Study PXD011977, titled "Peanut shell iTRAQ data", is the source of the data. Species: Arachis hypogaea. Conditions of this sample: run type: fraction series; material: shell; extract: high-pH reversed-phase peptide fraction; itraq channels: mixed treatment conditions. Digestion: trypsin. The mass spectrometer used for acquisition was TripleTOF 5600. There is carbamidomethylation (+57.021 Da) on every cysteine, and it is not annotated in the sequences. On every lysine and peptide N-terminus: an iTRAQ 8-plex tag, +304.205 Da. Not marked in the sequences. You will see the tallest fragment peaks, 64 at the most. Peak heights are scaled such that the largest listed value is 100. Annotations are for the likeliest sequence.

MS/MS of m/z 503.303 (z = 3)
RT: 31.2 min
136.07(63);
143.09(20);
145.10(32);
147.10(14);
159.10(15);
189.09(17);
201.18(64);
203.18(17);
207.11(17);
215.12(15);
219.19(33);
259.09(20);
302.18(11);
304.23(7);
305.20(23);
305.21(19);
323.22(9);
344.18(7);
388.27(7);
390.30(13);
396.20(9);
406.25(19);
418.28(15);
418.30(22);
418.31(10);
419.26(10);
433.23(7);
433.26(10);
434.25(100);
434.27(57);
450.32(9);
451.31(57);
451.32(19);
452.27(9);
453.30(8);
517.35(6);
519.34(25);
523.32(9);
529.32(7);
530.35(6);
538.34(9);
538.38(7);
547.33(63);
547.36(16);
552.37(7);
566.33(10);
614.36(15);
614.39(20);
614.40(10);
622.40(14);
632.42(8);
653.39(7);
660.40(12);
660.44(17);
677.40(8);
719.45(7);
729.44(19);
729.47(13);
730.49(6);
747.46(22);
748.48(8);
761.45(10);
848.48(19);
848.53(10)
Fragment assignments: 451.32 is y1+ | 614.39 is y2+ | 761.45 is y3+ | 848.48 is y4+ | 434.25 is b1+ | 547.33 is b2+ | 747.46 is b4+ | 529.32 is b2-H2O+ | 729.44 is b4-H2O+ | 406.25 is a1+ | 519.34 is a2+ | 632.42 is a3+ | 136.07 is immonium Y
What it could be: {"ELLSFYK": "confident, 99%"}
Modifications: only the fixed ones | Elemental formula: C58[13C]14H114N14[15N]2O18 | Theoretical neutral mass: 1506.8907 Da | Intensity explained: 34% | Bond coverage: 6 of 6 | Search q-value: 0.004